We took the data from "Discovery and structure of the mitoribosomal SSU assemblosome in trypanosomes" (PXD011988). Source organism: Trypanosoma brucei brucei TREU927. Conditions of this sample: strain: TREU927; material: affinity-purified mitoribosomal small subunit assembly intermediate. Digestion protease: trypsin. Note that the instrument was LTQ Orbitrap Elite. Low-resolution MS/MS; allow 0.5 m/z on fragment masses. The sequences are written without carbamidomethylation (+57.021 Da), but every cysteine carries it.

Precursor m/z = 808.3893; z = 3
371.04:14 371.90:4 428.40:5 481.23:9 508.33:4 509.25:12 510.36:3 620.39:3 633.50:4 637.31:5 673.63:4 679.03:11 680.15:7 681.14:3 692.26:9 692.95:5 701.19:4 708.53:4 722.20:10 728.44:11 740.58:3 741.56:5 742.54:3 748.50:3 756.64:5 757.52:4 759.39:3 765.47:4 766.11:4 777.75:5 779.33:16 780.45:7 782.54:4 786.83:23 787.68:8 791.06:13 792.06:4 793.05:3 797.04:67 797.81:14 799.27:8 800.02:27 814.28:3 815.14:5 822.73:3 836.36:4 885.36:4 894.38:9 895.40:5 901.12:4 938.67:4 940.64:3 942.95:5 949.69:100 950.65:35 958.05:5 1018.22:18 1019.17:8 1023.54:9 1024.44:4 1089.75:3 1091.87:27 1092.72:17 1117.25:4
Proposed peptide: QLFHPEQLISGKEDAANNYAR with a sodium ion in place of a proton (+21.982 Da); the site is not settled, probability 90%
Taxon: Trypanosoma brucei
Precursor neutral mass: 2422.146 Da
Interpreted peaks: {"y(5)": 637.31, "y(7)": 779.33, "y(8)": 894.38, "y(9)": 1023.54, "y(16)^2": 901.12, "y(17)^2": 949.69, "y(18)^2": 1018.22, "y(18)^3": 679.03, "y(19)^2": 1091.87, "y(19)^3": 728.44, "b(13)^2": 765.47, "b(3)-H2O": 371.04, "b(4)-NH3": 509.25, "b(3)-H2O iso1": 371.90, "b(4)-NH3 iso1": 510.36, "y(7) iso1": 780.45, "y(8) iso1": 895.40, "y(9) iso1": 1024.44}